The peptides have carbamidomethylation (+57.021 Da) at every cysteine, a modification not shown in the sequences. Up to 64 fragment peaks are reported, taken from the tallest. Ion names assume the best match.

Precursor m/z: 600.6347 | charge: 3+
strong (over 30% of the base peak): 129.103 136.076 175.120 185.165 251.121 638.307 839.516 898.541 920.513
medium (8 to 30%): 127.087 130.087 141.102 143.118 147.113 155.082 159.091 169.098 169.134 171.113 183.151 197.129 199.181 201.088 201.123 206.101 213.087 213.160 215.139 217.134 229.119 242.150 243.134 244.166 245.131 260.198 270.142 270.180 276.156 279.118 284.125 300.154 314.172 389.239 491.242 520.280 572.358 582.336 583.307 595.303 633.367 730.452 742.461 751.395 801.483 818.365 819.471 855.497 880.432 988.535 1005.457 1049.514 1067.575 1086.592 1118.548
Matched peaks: y1+ +R 175.120 | y4+ +CVG 491.242 | y5+ +F 638.307 | y6+ +L 751.395 | y7+ +E 880.432 | b5+ 595.303 | b9+ 1049.514 | a2+ 199.181
Suggested sequence: ILAHCPDLELFCVGR
Reliability: fairly confident, 90%
Mods: only the fixed ones
Elemental formula: C79H126N22O22S2
Calculated monoisotopic mass: 1798.8858 Da
Source protein: 2-hydroxyacid dehydrogenase YoaD (yoaD, A0ABY3YUW9)
Protein positions: 85-99
Species: Streptomyces rimosus

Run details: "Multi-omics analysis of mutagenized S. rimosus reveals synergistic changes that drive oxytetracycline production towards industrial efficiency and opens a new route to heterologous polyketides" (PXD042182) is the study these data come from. Species: Streptomyces rimosus subsp. rimosus. Recorded for this sample: material: cells. Digestion enzyme: trypsin. Instrument: Q Exactive HF. Where isotope peaks gave a fragment's charge, it was converted to its singly charged m/z.